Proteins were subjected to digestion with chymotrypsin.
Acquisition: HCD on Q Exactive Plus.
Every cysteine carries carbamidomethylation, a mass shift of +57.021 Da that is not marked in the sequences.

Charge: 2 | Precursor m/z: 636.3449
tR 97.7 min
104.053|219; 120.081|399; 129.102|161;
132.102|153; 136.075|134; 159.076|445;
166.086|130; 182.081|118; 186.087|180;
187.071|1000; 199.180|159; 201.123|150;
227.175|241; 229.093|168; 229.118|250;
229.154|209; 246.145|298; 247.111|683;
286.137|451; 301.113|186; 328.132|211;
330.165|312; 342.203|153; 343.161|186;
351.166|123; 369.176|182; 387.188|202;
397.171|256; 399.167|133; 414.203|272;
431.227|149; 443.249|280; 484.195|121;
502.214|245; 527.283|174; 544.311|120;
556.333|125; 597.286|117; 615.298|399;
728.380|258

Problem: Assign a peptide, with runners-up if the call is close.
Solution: DAVTDIIIANNL
Confidence: 99%

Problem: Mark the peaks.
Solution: 132.10 is y1+; 159.08 is a2+; 186.09 is int(AN); 187.07 is b2+; 199.18 is int(II-CO); 201.12 is int(VT); 227.18 is int(II); 229.09 is int(NN); 229.12 is y2-NH3+; 246.15 is y2+; 286.14 is b3+; 330.17 is int(TDI); 342.20 is int(DII); 343.16 is y3-NH3+; 369.18 is b4-H2O+; 387.19 is b4+; 431.23 is y4+; 443.25 is int(TDII); 502.21 is b5+; 527.28 is y5-NH3+; 544.31 is y5+; 597.29 is b6-H2O+; 615.30 is b6+; 728.38 is b7+

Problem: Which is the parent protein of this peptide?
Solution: Guanine nucleotide-binding protein G(o) subunit alpha (GNAO1, P09471), residues 337 to 348.

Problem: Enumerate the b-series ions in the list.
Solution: b2, b3, b4, b5, b6 and b7.

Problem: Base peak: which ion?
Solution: The ion observed at m/z 187.071 is b2+. It represents the first 2 residues (DA), charge 1+.